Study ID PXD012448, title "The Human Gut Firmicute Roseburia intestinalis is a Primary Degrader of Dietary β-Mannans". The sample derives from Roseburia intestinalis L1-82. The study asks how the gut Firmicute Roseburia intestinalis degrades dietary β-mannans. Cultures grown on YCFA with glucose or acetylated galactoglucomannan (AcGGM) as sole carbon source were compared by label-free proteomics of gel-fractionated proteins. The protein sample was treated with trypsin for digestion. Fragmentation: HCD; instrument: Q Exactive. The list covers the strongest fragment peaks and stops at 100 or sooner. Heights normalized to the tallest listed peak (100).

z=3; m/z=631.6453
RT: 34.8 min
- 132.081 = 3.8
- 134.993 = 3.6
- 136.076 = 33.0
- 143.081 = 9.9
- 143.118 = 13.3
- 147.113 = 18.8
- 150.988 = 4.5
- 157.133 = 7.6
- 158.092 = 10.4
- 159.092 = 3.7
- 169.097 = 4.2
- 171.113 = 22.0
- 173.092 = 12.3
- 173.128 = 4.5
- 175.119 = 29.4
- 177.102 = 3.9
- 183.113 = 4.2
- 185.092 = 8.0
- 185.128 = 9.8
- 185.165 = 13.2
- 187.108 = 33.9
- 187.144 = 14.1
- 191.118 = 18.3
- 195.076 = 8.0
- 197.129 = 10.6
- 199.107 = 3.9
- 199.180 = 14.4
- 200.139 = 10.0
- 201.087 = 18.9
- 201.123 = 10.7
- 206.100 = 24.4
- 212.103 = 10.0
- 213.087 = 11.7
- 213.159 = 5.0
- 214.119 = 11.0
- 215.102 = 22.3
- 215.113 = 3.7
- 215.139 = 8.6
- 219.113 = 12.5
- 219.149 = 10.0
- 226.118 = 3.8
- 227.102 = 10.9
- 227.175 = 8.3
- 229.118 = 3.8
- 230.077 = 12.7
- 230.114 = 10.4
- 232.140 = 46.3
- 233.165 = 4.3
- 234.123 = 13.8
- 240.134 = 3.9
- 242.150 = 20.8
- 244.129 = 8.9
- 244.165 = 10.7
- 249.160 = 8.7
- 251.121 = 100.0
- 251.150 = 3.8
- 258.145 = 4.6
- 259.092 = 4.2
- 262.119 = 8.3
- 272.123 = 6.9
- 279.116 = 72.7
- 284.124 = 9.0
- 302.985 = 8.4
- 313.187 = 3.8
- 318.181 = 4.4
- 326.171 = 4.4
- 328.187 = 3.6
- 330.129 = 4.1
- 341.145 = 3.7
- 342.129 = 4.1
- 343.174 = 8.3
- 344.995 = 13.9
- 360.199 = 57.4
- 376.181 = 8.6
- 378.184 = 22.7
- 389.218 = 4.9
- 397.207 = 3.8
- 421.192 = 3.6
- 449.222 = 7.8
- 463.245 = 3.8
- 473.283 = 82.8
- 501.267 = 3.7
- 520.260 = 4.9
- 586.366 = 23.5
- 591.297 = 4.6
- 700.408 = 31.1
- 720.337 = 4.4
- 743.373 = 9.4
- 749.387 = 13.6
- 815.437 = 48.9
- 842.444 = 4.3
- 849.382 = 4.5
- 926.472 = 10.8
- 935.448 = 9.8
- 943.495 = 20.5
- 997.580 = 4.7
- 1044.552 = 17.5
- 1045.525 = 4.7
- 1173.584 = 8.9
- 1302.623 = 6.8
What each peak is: 175.119 -> y1 +R | 232.140 -> y2 +G | 360.199 -> y3 +Q | 473.283 -> y4 +I | 586.366 -> y5 +L | 700.408 -> y6 +N | 815.437 -> y7 +D | 943.495 -> y8 +Q | 1044.552 -> y9 +T | 1173.584 -> y10 +E | 1302.623 -> y11 +E | 279.116 -> b2 +MF | 378.184 -> b3 +V | 449.222 -> b4 +A | 520.260 -> b5 +A | 591.297 -> b6 +A | 720.337 -> b7 +E | 849.382 -> b8 +E | 158.092 -> y1-NH3 | 215.113 -> y2-NH3 | 343.174 -> y3-NH3 | 926.472 -> y8-NH3 | 463.245 -> y8-H2O^2 | 251.121 -> a2 | 143.081 -> int AA | 143.118 -> int VA-CO | 171.113 -> int VA | 173.092 -> int AE-CO | 199.180 -> int LI-CO | 201.087 -> int AE | 212.103 -> int TQ-H2O | 214.119 -> int AAA | 227.175 -> int LI | 230.077 -> int DN | 230.114 -> int TQ | 242.150 -> int IQ | 259.092 -> int EE | 272.123 -> int AAE | 313.187 -> int VAAA | 318.181 -> int FVA | 330.129 -> int AEE | 389.218 -> int FVAA
Top candidate: MFVAAAEETQDNLIQGR
Match probability: 99%
Precursor mass error: +2.2 ppm | Cleavages seen: 15 of 16 | Organism: Roseburia intestinalis